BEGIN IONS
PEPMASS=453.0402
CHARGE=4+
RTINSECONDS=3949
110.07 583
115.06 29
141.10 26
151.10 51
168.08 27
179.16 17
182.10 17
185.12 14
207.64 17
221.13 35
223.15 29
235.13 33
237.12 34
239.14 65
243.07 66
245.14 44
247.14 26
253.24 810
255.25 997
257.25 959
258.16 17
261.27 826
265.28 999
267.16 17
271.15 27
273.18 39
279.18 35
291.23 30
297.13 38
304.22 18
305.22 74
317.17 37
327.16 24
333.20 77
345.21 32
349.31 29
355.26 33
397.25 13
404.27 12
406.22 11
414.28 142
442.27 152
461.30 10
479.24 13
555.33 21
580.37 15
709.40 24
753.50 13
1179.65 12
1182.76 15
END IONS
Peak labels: 580.37 -> y2 +EK(+304.21) | 709.40 -> y3 +E | 442.27 -> b1 +(+304.21)-H | 414.28 -> a1 | 110.07 -> Imm-H
Candidate: (+304.21)-HLLK(+304.21)EEK(+304.21)
Confidence: 80%
Alternative assignments: (+304.21)-HILK(+304.21)EEK(+304.21) (10%)

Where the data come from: Origin (species): Cricetulus griseus. Sample conditions: run type: fraction series; strain: CHO-K1 GS; material: cells; extract: tryptic peptides, high pH reversed-phase fraction; fraction: fraction 3. The protein sample was treated with trypsin for digestion. These spectra were measured on timsTOF Pro.